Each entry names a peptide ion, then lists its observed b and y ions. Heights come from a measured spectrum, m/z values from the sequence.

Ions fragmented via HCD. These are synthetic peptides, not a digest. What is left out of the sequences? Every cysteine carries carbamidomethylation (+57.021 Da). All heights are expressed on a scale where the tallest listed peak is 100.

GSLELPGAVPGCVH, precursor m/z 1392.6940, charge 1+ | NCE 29
156.077 3 y1+
255.145 2 y2+
387.187 4 b4+
415.176 2 y3+
472.197 1 y4+
500.271 3 b5+
569.250 100 y5+
668.318 8 y6+
725.383 4 b8+
739.356 2 y7+
824.451 11 b9+
893.430 30 y9+
1006.514 5 y10+
1138.556 1 b12+
1237.625 3 b13+

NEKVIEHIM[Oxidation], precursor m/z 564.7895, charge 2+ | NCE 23
166.053 49 y1+
244.093 38 b2+
279.137 47 y2+
372.188 21 b3+
416.196 22 y3+
425.725 35 b7++
443.247 72 y7++
471.256 52 b4+
482.267 53 b8++
507.768 22 y8++
545.239 38 y4+
584.340 22 b5+
658.323 66 y5+
713.383 15 b6+
757.391 100 y6+
850.442 56 b7+
885.486 61 y7+
963.526 45 b8+

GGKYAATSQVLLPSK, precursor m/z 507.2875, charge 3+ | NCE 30
115.050 1 b2+
136.074 6 imm. Y
147.113 13 y1+
234.145 10 y2+
243.145 3 b3+
274.645 1 b6++
279.186 1 y5++
325.169 6 b7++
328.721 2 y6++
331.198 100 y3+
368.685 3 b8++
392.750 1 y7++
406.208 3 b4+
432.714 2 b9++
444.282 28 y4+
477.246 8 b5+
482.248 2 b10++
522.308 1 y10++
548.283 18 b6+
557.366 37 y5+
639.359 1 y12++
649.330 11 b7+
656.434 26 y6+
687.375 1 b14++
736.362 4 b8+
784.493 5 y7+
864.421 10 b9+
871.525 3 y8+
963.489 3 b10+
1076.573 1 b11+

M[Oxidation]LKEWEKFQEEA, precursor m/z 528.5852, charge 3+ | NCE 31
195.114 50 b3++
261.127 49 b2+
518.264 38 b4+
554.778 38 b8++
618.808 32 b9++
662.314 38 y10++
683.329 80 b10++
704.344 45 b5+
833.386 100 b6+
961.481 31 b7+

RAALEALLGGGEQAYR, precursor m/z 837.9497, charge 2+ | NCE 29
175.119 3 y1+
537.278 3 y4+
541.309 2 b5+
612.346 1 b6+
725.430 1 b7+
837.385 100 y8+
950.469 1 y9+
1063.553 1 y10+
1134.590 2 y11+
1138.621 2 b12+
1263.633 1 y12+
1337.717 1 b14+
1500.781 1 b15+
1518.791 2 y15+

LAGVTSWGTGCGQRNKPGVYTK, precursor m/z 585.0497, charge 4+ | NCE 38
147.113 31 y1+
185.128 63 b2+
242.150 55 b3+
248.160 19 y2+
341.218 5 b4+
411.224 32 y3+
510.292 4 y4+
567.314 12 y5+
603.634 4 y16+++
664.366 43 y6+
704.362 11 y12++
732.872 30 y13++
783.396 20 y14++
811.907 100 y15++
904.947 35 y16++
948.463 25 y17++
998.987 11 y18++

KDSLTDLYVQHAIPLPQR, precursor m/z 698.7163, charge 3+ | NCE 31
175.119 23 y1+
244.129 10 b2+
400.230 6 y3+
466.277 13 y8++
513.314 3 y4+
610.367 100 y5+
650.830 33 b11++
660.320 9 b6+
686.349 52 b12++
717.914 5 y12++
723.451 29 y6+
742.891 23 b13++
773.404 7 b7+
775.428 9 y13++
794.488 32 y7+
825.952 12 y14++
926.010 13 y16++
931.547 13 y8+
936.467 13 b8+
983.523 13 y17++
1035.536 7 b9+
1163.594 12 b10+